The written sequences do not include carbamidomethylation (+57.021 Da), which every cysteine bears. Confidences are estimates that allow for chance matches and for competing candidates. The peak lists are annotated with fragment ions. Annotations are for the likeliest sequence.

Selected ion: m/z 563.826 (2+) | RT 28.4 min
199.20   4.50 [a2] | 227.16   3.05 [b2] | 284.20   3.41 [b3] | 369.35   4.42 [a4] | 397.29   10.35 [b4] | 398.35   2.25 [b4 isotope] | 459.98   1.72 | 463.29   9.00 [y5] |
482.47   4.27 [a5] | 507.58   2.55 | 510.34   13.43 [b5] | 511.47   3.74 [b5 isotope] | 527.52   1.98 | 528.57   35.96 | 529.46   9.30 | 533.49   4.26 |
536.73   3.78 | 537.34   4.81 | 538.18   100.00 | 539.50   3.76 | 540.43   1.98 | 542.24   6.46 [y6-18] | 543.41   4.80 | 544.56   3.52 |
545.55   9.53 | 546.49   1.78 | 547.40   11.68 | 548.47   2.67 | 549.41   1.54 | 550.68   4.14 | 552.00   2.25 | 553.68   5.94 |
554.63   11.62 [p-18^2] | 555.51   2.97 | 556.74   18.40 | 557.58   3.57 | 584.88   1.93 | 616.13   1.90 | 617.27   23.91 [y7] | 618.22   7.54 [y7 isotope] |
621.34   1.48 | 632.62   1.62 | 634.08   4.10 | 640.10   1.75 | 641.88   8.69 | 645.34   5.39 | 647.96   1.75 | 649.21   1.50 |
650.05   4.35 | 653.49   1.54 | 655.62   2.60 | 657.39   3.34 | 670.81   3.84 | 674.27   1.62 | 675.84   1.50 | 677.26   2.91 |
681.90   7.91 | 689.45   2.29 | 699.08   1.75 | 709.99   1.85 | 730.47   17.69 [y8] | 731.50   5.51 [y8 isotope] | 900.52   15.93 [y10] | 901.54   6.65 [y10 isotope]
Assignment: IIGLLGPN(deam)GSGK
Conf.: highly likely, 85%
Other possibilities: none in contention
Modified residues: deamidation on N8
Formula: C50H87N13O16
Calculated monoisotopic mass: 1125.6394 Da
Intensity explained: 33%
Bond coverage: 5 of 11
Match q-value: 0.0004
Order not shown by the fragments: G6-P7, N8-K12

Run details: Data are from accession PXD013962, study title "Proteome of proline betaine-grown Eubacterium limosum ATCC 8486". The sample analysed here came from Eubacterium limosum. Sample conditions: strain: ATCC 8486; material: cells; medium: defined medium with 50 mM proline betaine; treatment: growth substrate proline betaine. The proteins were cleaved with trypsin. Data were collected on Orbitrap Fusion. Low-resolution MS/MS; allow 0.5 m/z on fragment masses.